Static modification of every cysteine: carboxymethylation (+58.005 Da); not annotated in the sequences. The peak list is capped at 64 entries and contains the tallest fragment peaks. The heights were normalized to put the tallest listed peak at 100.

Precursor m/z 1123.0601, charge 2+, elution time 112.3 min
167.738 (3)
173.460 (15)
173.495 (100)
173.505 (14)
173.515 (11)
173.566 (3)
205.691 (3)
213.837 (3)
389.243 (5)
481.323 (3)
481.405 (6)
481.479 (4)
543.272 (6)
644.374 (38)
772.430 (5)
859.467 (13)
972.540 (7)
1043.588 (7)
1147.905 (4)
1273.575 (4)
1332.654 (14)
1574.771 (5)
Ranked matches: {"LGDSGIQELCQALSQPGTTLR": "90%"}
Formula: C93H157N27O35S
Theoretical neutral mass: 2244.1056 Da
Share of listed intensity explained: 36%
Annotation:
167.738 (3) none
173.460 (15) none
173.495 (100) none
173.505 (14) none
173.515 (11) none
173.566 (3) none
205.691 (3) none
213.837 (3) none
389.243 (5) none
481.323 (3) none
481.405 (6) none
481.479 (4) none
543.272 (6) b6
644.374 (38) y6
772.430 (5) y7
859.467 (13) y8
972.540 (7) y9
1043.588 (7) y10
1147.905 (4) none
1273.575 (4) b12
1332.654 (14) y12
1574.771 (5) y14

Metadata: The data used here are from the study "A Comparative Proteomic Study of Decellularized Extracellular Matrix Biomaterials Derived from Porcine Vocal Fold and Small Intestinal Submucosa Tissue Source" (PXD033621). Taxonomy: Sus scrofa. Sample conditions: material: vocal fold; treatment: decellularized. Protease used: trypsin. Instrument | Orbitrap Fusion.